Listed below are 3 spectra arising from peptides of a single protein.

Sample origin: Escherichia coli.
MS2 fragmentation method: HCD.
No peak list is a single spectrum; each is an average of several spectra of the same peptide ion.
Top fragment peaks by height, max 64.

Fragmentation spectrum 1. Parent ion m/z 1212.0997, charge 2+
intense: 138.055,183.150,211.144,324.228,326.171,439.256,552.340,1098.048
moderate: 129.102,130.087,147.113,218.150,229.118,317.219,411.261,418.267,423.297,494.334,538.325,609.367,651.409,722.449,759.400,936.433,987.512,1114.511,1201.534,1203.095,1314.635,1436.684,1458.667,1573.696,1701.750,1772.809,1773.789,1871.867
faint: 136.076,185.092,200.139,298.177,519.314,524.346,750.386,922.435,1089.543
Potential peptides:
  IDPIIVAQDGSLSGPGMAC[Carbamidomethyl]TTVAK with a sodium ion in place of a proton (+21.982 Da) (unlocalised) (very strong)
Explained peaks: y1-18 (129.10), y1-17 (130.09), y1 (147.11), internal-PI-28 (183.15), y2-18 (200.14), internal-PI (211.14), y2 (218.15), b2 (229.12), a3 (298.18), y3 (317.22), internal-PII (324.23), b3 (326.17), a4 (411.26), y4 (418.27), internal-PIIV (423.30), b4 (439.26), internal-PIIVA (494.33), y5 (519.31), a5 (524.35), b5 (552.34), b6 (651.41), b7 (722.45), y7 (750.39), y19^2+ (936.43), b9 (987.51), y22-17^2+ (1089.54), y22^2+ (1098.05), p-18^2+ (1203.10), y15 (1436.68), y16 (1573.70), y17 (1701.75), y18 (1772.81), y18 isotope (1773.79), y19 (1871.87)

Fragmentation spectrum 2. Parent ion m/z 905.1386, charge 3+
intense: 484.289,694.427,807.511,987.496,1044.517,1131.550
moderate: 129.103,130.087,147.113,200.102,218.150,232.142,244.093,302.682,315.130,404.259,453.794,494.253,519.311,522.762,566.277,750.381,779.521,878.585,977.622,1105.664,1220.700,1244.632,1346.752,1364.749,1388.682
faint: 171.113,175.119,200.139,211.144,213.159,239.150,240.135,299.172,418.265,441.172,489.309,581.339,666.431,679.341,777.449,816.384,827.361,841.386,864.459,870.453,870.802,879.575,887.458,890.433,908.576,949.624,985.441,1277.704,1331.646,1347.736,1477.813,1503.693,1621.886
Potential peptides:
  VRIDPIIVAQDGSLS[Carbamidomethyl]GPGMAC[Carbamidomethyl]TTVAK (very strong)
Explained peaks: y1-18 (129.10), y1-17 (130.09), y1 (147.11), internal-VA (171.11), internal-AQ (200.10), y2-18 (200.14), internal-PI (211.14), internal-IV (213.16), y2 (218.15), b2-17 (239.15), internal-QD (244.09), internal-VAQ (299.17), internal-AQD (315.13), b7^2+ (404.26), y4 (418.27), b8^2+ (453.79), b4 (484.29), b9^2+ (489.31), y5 (519.31), b5 (581.34), a6 (666.43), y6 (679.34), b6 (694.43), y7 (750.38), a7 (779.52), b7 (807.51), a9 (949.62), b9 (977.62), b10 (1105.66), b11 (1220.70), b12 (1277.70), y13-18 (1331.65), b13-18 (1346.75), b13-17 (1347.74), b13 (1364.75), b14 (1477.81), b15 (1621.89)

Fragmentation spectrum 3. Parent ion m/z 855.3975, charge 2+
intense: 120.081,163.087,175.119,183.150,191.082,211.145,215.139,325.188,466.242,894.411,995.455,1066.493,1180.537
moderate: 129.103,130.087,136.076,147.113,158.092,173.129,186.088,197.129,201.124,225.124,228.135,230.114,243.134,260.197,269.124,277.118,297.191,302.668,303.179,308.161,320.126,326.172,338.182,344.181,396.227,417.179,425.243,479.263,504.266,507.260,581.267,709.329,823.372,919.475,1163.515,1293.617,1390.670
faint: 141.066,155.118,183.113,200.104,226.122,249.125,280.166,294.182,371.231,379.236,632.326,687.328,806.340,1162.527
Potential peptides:
  [Carbamyl]-FEPLNATANQDYQR (very strong)
Explained peaks: imm. F (120.08), imm. Y (136.08), y1-17 (158.09), a1 (163.09), y1 (175.12), internal-PL-28 (183.15), internal-NA (186.09), b1 (191.08), internal-PL (211.15), internal-LN (228.14), y2 (303.18), b2 (320.13), internal-PLN (325.19), internal-PLNA (396.23), b3 (417.18), y3 (466.24), y4 (581.27), y12-17^2+ (687.33), y5 (709.33), y6-17 (806.34), y6 (823.37), y7 (894.41), y8 (995.46), y9 (1066.49), y10-18 (1162.53), y10-17 (1163.52), y10 (1180.54), y11 (1293.62), y12 (1390.67)

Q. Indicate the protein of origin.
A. Endolytic peptidoglycan transglycosylase RlpA (rlpA, P10100).

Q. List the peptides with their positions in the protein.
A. FEPLNATANQDYQR (50-63), VRIDPIIVAQDGSLSGPGMACTTVAK (164-189), IDPIIVAQDGSLSGPGMACTTVAK (166-189).

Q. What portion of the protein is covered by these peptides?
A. Covered residues: 40/362 (11%).